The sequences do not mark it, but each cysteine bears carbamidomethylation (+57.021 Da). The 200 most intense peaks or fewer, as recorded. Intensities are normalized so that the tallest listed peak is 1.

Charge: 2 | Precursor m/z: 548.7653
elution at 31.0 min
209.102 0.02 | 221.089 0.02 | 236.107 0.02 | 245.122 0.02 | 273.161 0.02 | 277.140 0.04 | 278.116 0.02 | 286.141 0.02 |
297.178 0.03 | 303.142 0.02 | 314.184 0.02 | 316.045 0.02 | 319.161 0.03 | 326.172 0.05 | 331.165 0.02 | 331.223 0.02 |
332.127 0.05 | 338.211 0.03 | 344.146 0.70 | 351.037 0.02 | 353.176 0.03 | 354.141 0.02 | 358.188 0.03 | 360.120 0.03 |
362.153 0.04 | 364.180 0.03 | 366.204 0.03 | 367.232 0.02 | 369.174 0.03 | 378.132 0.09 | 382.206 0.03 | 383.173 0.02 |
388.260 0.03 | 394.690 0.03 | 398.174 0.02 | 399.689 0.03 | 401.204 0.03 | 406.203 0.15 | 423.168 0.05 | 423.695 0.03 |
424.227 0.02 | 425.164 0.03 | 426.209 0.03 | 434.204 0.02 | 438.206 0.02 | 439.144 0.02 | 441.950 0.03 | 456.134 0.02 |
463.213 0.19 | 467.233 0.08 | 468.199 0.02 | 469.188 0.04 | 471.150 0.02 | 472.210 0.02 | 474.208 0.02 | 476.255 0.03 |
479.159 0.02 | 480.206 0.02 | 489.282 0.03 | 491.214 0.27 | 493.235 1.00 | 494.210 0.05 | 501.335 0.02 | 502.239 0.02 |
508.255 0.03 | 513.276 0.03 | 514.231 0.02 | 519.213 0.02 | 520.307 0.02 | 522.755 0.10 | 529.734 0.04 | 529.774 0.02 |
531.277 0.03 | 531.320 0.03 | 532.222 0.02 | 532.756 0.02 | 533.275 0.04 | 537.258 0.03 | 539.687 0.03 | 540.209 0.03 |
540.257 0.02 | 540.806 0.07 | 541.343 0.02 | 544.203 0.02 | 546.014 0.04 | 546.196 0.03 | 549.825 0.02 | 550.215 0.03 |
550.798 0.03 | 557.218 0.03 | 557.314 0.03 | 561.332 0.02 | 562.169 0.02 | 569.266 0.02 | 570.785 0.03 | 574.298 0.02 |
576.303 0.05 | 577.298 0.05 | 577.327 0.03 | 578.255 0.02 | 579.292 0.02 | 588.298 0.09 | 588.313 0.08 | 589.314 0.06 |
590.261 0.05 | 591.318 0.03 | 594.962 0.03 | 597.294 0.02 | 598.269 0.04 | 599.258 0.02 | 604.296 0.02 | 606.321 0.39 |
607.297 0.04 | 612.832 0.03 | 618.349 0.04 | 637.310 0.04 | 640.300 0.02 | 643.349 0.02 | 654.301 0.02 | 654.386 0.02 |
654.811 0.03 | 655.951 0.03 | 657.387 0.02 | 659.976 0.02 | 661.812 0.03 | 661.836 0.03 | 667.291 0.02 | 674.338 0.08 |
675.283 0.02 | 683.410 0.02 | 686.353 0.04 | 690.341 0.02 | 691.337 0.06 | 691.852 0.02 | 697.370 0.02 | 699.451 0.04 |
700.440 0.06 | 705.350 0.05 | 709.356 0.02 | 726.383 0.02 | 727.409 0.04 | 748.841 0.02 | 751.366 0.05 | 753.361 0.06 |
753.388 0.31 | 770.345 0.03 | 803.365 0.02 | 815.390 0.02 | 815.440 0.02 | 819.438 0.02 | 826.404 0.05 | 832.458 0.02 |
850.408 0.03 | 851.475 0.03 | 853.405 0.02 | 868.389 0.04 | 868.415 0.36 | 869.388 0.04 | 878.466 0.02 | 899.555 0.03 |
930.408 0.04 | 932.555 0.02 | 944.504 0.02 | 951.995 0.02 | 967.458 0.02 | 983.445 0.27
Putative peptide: LDDFLSGSSR
Match confidence: 0.99
PTMs: none
Bonds covered: 6 of 9
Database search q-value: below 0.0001
Protein: Flagellar hook-associated protein 1 (flaN, A0A0H3C503)
Position in protein: 136-145
Species: Caulobacter vibrioides
Neutral mass: 1095.516 Da
Order taken from the database: G7-R10
Labelled peaks:
- 493.235: y(5)
- 344.146: b(3)
- 606.321: y(6)
- 868.415: y(8)
- 753.388: y(7)
- 983.445: y(9)
- 491.214: b(4)
- 406.203: y(4)
- 378.132: internal DDF
- 588.313: y(6)-H2O
- 589.314: y(6)-H2O M+1
- 691.337: b(6)
- 576.303: a(5)
- 850.408: y(8)-H2O
- 245.122: y(2)-NH3
- 604.296: b(5)
- 540.257: parent-NH3++

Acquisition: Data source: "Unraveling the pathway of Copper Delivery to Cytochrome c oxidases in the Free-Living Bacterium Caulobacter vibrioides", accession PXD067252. The sample was obtained from Caulobacter vibrioides NA1000. Sample conditions: strain: NA1000; material: whole cells. The digesting enzyme was trypsin. Instrument = timsTOF Pro.